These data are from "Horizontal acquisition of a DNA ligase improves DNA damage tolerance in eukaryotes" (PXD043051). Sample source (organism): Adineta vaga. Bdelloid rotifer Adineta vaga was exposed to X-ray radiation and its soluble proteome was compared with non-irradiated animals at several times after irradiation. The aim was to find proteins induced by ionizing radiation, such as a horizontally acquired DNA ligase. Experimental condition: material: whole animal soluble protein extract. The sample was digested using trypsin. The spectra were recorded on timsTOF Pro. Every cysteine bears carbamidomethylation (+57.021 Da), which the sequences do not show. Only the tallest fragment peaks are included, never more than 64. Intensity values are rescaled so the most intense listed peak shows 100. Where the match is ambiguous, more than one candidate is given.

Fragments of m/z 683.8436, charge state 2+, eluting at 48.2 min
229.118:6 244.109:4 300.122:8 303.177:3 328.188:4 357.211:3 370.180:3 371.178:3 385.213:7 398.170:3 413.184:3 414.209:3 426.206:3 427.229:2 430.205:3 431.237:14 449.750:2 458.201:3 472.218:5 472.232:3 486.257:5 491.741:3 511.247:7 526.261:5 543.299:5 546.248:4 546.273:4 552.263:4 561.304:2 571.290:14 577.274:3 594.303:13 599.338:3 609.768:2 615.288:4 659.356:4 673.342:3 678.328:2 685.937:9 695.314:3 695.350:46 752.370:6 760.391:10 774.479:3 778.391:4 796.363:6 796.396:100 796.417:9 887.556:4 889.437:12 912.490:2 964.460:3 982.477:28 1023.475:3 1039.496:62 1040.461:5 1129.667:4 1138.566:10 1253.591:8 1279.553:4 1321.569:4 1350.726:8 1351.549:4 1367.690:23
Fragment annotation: 303.18: y2 +QR, 431.24: y3 +Q, 594.30: y4 +Y, 695.35: y5 +T, 796.40: y6 +T, 982.48: y7 +W, 491.74: y7^2, 1039.50: y8 +G, 1138.57: y9 +V, 1253.59: y10 +D, 229.12: b2 +LD, 328.19: b3 +V, 385.21: b4 +G, 571.29: b5 +W, 414.21: y3-NH3, 577.27: y4-NH3, 678.33: y5-NH3, 778.39: y6-H2O, 964.46: y7-H2O, 511.25: y8-H2O^2, 357.21: a4, 244.11: int GW
Candidates, best first:
- LDVGWTTYQQR | 99%
Mods: none; Theoretical neutral mass: 1365.6677 Da; Precursor error: +3.6 ppm; Backbone bonds with an ion: 9 of 10; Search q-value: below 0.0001; Neutral mass: 1365.673 Da; Order not shown by the fragments: Q10-R11